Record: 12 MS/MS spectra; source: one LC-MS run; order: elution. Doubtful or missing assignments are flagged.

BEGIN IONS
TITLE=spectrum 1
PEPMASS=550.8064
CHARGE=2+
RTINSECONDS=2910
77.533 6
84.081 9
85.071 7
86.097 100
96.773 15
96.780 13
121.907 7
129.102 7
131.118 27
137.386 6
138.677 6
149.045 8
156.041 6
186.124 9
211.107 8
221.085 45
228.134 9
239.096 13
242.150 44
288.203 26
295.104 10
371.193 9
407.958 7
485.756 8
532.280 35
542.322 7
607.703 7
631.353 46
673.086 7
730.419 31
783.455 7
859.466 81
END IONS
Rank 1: IQEVVSNVGR
Confidence: 90%
Runners-up: none
Elemental formula: C46H81N15O16
Explained intensity: 56%
Taxon: Bacillus subtilis
Observed mass: 1099.598 Da
Order taken from the database: I1-Q2, S6-R10
Fragment ions: imm(L/I) 86.097, b2 242.150, b3 371.193, y9-17^2 485.756, y5 532.280, y6 631.353, y7 730.419, y8 859.466

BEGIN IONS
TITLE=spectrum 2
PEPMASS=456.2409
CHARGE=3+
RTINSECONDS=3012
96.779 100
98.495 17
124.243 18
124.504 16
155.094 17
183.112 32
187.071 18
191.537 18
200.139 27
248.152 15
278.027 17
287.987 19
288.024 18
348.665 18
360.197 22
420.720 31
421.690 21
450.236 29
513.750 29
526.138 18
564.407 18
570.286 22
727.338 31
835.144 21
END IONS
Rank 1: QVIADLTEHGQR
Confidence: 90%
Runners-up: none
Elemental formula: C57H95N19O20
Explained intensity: 32%
Taxon: Bacillus subtilis
Observed mass: 1365.701 Da
Order taken from the database: Q1-V2, A4-D5, T7-H9, G10-R12
Fragment ions: a2 200.139, y3 360.197, y7^2 420.720, precursor-18^3 450.236, y9^2 513.750, y10^2 570.286, y6 727.338

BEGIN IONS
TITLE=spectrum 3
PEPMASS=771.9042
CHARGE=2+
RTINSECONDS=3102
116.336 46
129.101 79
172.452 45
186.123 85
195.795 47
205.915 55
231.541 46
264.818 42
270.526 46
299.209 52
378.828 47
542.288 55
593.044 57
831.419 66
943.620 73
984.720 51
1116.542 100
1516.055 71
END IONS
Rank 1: GKIQDAVLNEYHR
Confidence: 90%
Runners-up: none
Elemental formula: C67H107N21O21
Explained intensity: 34%
Taxon: Bacillus subtilis
Observed mass: 1541.794 Da
Order taken from the database: G1-K2, A6-V7, L8-R13
Fragment ions: b2 186.123, b3 299.209, b5 542.288, y6 831.419, y9 1116.542

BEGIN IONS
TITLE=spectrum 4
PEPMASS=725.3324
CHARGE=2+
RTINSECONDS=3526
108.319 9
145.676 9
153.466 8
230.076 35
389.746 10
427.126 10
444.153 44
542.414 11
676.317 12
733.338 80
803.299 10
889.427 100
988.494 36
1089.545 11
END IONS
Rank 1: DNMTVGVGAGQMNR
Confidence: 90%
Runners-up: none
Elemental formula: C56H96N20O21S2
Explained intensity: 83%
Taxon: Bacillus subtilis
Observed mass: 1448.650 Da
Order taken from the database: D1-N2, G6-V7, A9-R14
Fragment ions: b2 230.076, b4-18 444.153, y6 676.317, y7 733.338, y9 889.427, y10 988.494, y11 1089.545

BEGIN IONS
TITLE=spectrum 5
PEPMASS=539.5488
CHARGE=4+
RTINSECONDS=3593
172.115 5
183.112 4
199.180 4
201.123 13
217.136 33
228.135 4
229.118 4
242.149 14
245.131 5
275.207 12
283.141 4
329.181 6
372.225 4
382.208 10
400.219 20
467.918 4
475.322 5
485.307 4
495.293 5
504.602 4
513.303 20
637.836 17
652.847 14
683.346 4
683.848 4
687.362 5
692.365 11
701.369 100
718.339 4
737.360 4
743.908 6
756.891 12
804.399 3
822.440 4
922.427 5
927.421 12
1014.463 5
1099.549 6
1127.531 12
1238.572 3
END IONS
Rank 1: AGVTAIIQPGGSIRDEDSIKK
Confidence: 90%
Runners-up: none
Elemental formula: C92H159N27O32
Explained intensity: 64%
Taxon: Bacillus subtilis
Observed mass: 2154.166 Da
Order taken from the database: A1-V3, I7-Q8, G10-D17, S18-I19
Fragment ions: internal VT-18 183.112, internal VT 201.123, b3 228.135, internal IQ 242.149, y2 275.207, internal QPG 283.141, b4 329.181, a5 372.225, b5-18 382.208, b5 400.219, y13^3 467.918, y4 475.322, a6 485.307, b6-18 495.293, b6 513.303, y12^2 652.847, y13-18^2 692.365, y13^2 701.369, y14-17^2 756.891

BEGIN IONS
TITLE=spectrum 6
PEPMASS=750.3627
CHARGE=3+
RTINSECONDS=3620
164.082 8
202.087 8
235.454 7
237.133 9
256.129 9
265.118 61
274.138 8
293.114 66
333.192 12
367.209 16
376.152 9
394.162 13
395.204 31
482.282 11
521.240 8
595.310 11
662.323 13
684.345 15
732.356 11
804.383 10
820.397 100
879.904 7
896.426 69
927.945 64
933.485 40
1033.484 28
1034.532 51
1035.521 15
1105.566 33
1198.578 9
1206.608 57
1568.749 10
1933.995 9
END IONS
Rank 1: ASVHPFTFETVHPDSDLHGR
Confidence: 90%
Runners-up: none
Elemental formula: C100H145N29O31
Explained intensity: 28%
Taxon: Bacillus subtilis
Observed mass: 2248.066 Da
Order taken from the database: A1-H4, P5-V11, P13-D14, S15-D16, L17-R20
Fragment ions: a4 367.209, b4 395.204, y4 482.282, y6 684.345, y8 896.426, y16^2 927.945, y9 1033.484
Looks chimeric with: YETATLASNSQWK/2 at m/z 749.86, with b2 293.114, y2 333.192, b3 394.162, y5 662.323, y7 820.397, y8 933.485, y9 1034.532, y10 1105.566, y11 1206.608

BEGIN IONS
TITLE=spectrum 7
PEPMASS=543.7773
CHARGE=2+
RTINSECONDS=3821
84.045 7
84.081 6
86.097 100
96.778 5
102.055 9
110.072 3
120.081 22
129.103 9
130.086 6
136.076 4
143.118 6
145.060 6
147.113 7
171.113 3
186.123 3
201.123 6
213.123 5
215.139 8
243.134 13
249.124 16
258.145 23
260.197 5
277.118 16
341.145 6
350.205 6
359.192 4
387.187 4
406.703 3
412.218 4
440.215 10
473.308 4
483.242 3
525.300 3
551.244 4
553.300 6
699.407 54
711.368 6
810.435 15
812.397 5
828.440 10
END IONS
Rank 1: FEVGSVYTGK
Confidence: 90%
Runners-up: none
Elemental formula: C50H75N11O16
Explained intensity: 29%
Taxon: Bacillus subtilis
Observed mass: 1085.540 Da
Order taken from the database: F1-E2, G4-G9
Fragment ions: imm(E-18) 84.045, imm(K-17) 84.081, imm(E) 102.055, imm(F) 120.081, y1-18 129.103, y1-17 130.086, imm(Y) 136.076, y1 147.113, y2-18 186.123, a2 249.124, b2 277.118, y7 711.368, y8 810.435
Looks chimeric with: SGLEPENVLK/2 at m/z 543.30, with b2 145.060, b3 258.145, y2 260.197, b4 387.187, y4 473.308, y6 699.407

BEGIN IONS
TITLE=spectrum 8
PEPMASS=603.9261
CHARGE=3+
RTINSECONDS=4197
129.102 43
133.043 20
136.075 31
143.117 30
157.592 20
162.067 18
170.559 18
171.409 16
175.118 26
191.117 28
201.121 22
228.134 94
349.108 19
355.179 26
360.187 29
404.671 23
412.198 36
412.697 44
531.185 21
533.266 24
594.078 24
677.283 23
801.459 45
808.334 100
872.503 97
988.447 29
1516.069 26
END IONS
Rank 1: LNVPGMTEC(cam)PSC(cam)GEMK
Confidence: 60%
Runners-up: none of these, 40%
Observed mass: 1808.756 Da
Fragment ions: y1-18 129.102, imm(C(cam)) 133.043, b2 228.134, y7^2 404.671, internal PSC(cam)GE 531.185, y7 808.334

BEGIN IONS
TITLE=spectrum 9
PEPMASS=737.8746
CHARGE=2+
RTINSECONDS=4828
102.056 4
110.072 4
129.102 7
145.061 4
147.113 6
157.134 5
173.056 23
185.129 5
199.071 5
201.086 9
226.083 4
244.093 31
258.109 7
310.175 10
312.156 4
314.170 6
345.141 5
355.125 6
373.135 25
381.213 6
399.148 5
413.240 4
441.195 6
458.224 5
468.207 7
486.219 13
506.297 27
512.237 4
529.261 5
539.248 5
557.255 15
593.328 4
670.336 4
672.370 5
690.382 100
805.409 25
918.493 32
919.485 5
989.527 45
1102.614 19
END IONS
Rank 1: DGAELALDPSPVYK
Confidence: 99%
Runners-up: none
Elemental formula: C66H103N15O23
Explained intensity: 93%
Taxon: Bacillus subtilis
Observed mass: 1473.735 Da
Order taken from the database: D1-G2, P11-V12
Fragment ions: imm(E) 102.056, y1-18 129.102, a2 145.061, y1 147.113, internal LA-28 157.134, b2 173.056, internal LA 185.129, internal AE 201.086, b3-18 226.083, b3 244.093, internal GAE 258.109, y2 310.175, internal AEL 314.170, a4 345.141, b4-18 355.125, b4 373.135, internal PSPV 381.213, internal LALD 413.240, a5 458.224, b5-18 468.207, b5 486.219, y4 506.297, a6 529.261, b6-18 539.248, b6 557.255, y5 593.328, b7 670.336, y6-18 672.370, y6 690.382, y7 805.409, y8 918.493, y9 989.527, y10 1102.614

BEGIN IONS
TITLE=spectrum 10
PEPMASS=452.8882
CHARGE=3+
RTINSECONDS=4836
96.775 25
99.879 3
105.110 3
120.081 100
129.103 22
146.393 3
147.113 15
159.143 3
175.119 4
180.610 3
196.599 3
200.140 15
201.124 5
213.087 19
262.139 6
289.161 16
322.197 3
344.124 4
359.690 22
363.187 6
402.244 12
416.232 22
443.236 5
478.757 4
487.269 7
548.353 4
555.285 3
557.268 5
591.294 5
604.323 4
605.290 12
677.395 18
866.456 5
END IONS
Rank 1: FPDMFKDITDK
Confidence: 99%
Runners-up: none
Elemental formula: C62H93N13O19S
Explained intensity: 45%
Taxon: Bacillus subtilis
Observed mass: 1355.643 Da
Order taken from the database: P2-M4, F5-K6, D7-I8
Fragment ions: imm(F) 120.081, y1-18 129.103, y1 147.113, y2 262.139, internal PDM 344.124, y3 363.187, y5 591.294, y10^2 605.290, y7 866.456

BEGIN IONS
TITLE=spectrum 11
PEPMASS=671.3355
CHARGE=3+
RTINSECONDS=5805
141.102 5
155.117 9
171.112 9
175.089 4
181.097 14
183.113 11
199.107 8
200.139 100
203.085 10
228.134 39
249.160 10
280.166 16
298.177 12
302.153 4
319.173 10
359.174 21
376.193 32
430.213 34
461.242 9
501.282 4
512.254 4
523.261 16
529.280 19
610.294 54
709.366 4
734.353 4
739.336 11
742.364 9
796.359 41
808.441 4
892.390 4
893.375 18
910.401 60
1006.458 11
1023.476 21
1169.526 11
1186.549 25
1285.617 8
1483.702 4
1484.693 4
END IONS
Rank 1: NIMAVPTVYLNGESFGSGR
Confidence: 99%
Runners-up: none
Elemental formula: C88H138N24O28S
Explained intensity: 94%
Taxon: Bacillus subtilis
Observed mass: 2010.985 Da
Order taken from the database: N1-I2, P6-T7, S17-R19
Fragment ions: internal AV 171.112, internal MA-28 175.089, internal PT-18 181.097, internal PT 199.107, a2 200.139, internal MA 203.085, b2 228.134, internal VPT-18 280.166, internal VPT 298.177, internal MAV 302.153, y3 319.173, b3 359.174, y4 376.193, b4 430.213, internal PTVY 461.242, a5 501.282, y5 523.261, b5 529.280, y6 610.294, b7-18 709.366, y7 739.336, y14^2 742.364, y8 796.359, b8-18 808.441, y9-18 892.390, y9-17 893.375, y9 910.401, y10-17 1006.458, y10 1023.476, y11-17 1169.526, y11 1186.549, y12 1285.617, y14 1483.702, y14 M+1 1484.693

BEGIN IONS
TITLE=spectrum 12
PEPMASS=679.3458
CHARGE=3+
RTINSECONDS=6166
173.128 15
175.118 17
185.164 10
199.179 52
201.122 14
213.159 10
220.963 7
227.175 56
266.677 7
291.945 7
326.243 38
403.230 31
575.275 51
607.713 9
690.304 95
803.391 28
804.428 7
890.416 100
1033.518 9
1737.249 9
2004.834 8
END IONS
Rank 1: LIVLYDSNDISLDGDLDR
Confidence: 99%
Runners-up: none
Elemental formula: C88H142N22O33
Explained intensity: 91%
Taxon: Bacillus subtilis
Observed mass: 2035.016 Da
Order taken from the database: L4-D9, G14-D15, L16-D17
Fragment ions: internal IS-28 173.128, y1 175.118, internal IV-28 185.164, a2 199.179, internal IS 201.122, internal IV 213.159, b2 227.175, b3 326.243, y3 403.230, y5 575.275, y6 690.304, y7 803.391, y8 890.416, b9 1033.518

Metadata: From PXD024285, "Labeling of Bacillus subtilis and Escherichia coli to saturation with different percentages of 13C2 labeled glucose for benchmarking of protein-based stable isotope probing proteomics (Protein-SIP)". Species listed for the study: Escherichia coli and Bacillus subtilis subsp. subtilis 6051-HGW. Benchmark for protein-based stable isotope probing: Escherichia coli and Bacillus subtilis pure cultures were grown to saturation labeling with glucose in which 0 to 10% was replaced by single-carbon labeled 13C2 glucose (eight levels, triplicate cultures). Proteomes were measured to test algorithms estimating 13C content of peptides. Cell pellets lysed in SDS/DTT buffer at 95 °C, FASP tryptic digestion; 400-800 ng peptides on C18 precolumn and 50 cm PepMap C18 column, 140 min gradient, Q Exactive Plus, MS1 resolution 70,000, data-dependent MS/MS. Conditions of this sample: strain: ATCC 6051; material: cells; medium: Bacillus minimal medium with glucose; treatment: glucose-2-13C labeling; dose: 0% 13C2 glucose (natural abundance). Digestion protease: trypsin. Precursors were fragmented using HCD; instrument: Q Exactive Plus.